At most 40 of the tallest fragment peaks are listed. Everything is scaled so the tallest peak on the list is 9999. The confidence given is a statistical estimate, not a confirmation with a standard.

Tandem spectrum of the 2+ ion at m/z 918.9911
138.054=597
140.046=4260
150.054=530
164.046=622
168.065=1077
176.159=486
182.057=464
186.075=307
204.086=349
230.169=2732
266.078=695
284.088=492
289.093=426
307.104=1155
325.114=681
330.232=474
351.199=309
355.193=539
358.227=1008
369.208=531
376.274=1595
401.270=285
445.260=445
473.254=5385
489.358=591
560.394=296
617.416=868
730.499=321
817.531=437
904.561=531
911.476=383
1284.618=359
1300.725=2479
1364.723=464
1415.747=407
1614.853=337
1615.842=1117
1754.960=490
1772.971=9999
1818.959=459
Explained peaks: [(376.274, "y1 +K(tmt)"), (489.358, "y2 +L"), (560.394, "y3 +A"), (617.416, "y4 +G"), (730.499, "y5 +L"), (817.531, "y6 +S"), (904.561, "y7 +S"), (1364.723, "y11"), (358.227, "b1 +(tmt)-Q"), (473.254, "b2 +D"), (1300.725, "y11-CH4SO"), (1415.747, "y12-CH4SO"), (1284.618, "b11-CH4SO"), (330.232, "a1"), (445.260, "a2"), (230.169, "whole tag")]
Rank 1: (tmt)-QDPM(ox)SESSLGALK(tmt)
Confidence: 99%
Chemical formula: C72[13C]8H135N17[15N]2O27S | Calculated monoisotopic mass: 1835.9705 Da | Error: -1.5 ppm | Share of listed intensity explained: 41% | Bond coverage: 9 of 12 | Precursor neutral mass: 1835.968 Da

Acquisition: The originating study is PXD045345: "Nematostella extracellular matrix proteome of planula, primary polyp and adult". Origin (species): Nematostella vectensis. Experimental condition: material: decellularized mesoglea (extracellular matrix). Digestion: trypsin. Acquisition was done on Q Exactive.